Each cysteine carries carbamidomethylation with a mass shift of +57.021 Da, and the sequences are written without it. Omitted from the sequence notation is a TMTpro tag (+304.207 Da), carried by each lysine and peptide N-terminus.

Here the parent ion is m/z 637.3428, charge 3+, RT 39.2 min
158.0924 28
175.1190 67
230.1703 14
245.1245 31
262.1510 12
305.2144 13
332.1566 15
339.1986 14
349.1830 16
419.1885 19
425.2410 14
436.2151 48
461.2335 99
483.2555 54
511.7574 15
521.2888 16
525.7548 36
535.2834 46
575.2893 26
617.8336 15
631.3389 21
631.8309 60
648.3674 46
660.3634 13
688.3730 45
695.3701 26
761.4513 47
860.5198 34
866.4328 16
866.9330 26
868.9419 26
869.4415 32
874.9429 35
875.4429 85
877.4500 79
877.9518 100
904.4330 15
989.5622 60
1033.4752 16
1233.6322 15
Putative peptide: SEREDEVLLVSSSR - 0.99
Mass error: -0.6 ppm
Matched intensity: 64%
Cleavages seen: 11 of 13
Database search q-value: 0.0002
From protein: Diphosphoinositol polyphosphate phosphohydrolase 3-alpha (Nudt11, D3ZYH3)
Protein positions: 27-40
Species: Rattus norvegicus
Observed mass: 1909.007 Da
Identified fragments: 158.0924 [y1-NH3]; 175.1190 [y1]; 245.1245 [y2-NH3]; 262.1510 [y2]; 305.2144 [intact tag]; 332.1566 [y3-NH3]; 339.1986 [b3²⁺]; 349.1830 [y3]; 419.1885 [y4-NH3]; 436.2151 [y4]; 461.2335 [b5²⁺]; 521.2888 [b2]; 525.7548 [b6²⁺]; 535.2834 [y5]; 575.2893 [b7²⁺]; 631.3389 [precursor-H2O³⁺]; 631.8309 [b8²⁺]; 648.3674 [y6]; 660.3634 [b3-NH3]; 688.3730 [b9²⁺]; 695.3701 [y12²⁺]; 761.4513 [y7]; 860.5198 [y8]; 904.4330 [b5-NH3]; 989.5622 [y9]; 1033.4752 [b6-NH3]; 1233.6322 [y11]

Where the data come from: Sample from Rattus norvegicus. The sample: material: whole brain. The proteins underwent trypsin digestion. Measured on Orbitrap Fusion (HCD).